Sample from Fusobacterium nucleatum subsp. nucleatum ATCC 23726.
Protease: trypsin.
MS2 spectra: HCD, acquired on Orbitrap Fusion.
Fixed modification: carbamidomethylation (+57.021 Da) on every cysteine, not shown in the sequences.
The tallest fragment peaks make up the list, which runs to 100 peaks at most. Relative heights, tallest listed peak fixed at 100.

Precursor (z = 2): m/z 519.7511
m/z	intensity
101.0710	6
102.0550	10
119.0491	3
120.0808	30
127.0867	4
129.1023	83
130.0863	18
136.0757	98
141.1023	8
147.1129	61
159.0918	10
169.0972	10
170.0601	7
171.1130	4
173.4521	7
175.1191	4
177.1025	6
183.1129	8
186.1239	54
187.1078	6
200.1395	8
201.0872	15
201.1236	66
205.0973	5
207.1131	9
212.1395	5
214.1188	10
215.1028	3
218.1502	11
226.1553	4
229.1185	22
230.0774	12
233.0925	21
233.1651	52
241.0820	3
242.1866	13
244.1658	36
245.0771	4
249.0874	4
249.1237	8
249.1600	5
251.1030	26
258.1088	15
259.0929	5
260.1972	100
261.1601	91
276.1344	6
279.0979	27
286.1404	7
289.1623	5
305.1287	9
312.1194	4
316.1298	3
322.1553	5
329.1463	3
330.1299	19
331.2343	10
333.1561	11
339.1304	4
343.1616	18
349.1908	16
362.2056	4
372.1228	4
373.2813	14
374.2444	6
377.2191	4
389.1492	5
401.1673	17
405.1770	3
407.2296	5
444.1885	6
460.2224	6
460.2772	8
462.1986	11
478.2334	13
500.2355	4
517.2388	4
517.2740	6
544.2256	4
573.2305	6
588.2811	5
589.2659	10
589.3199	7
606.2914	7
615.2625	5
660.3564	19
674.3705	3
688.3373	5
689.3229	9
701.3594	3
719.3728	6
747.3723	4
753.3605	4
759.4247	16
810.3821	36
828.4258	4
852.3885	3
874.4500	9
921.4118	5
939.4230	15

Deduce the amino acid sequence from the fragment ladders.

Given a precursor m/z of 519.7511 and a charge of 2+, the neutral mass equals 1037.488 Da.

y ladder from the C-terminus, baseline water + proton = 19.018:
y1 147.1129: +128.0951 = K
y2 218.1502: +71.0373 = A
y3 349.1908: +131.0406 = M
y4 478.2334: +129.0426 = E
y5 606.2914: +128.0580 = Q
y6 753.3605: +147.0691 = F
y7 810.3821: +57.0216 = G
y8 939.4230: +129.0409 = E
Whole peptide (MH+) minus the last y ion: 99.07 = V

Reading from the N-terminal end, the b series starts at a proton (1.007):
b2 229.1185: +228.1112 = perhaps D + L/I, or E + V, or M + P (order unknown)
b3 286.1404: +57.0219 = G

The spectrum is assigned to VEGFQEMAK, calculated mass 1037.485 Da.

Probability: 99%
Fragment ions: Q immonium 101.0710, E immonium 102.0550, F immonium 120.0808, y1-H2O 129.1023, y1-NH3 130.0863, y1 147.1129, y2-H2O 200.1395, a2 201.1236, y2 218.1502, b2 229.1185, b3 286.1404, internal GFQ 333.1561, y3 349.1908, internal QEM 389.1492, internal FQE 405.1770, y4-H2O 460.2224, internal EGFQ 462.1986, y4 478.2334, y5-H2O 588.2811, y5-NH3 589.2659, y5 606.2914, y6 753.3605, y7 810.3821, y8-H2O 921.4118, y8 939.4230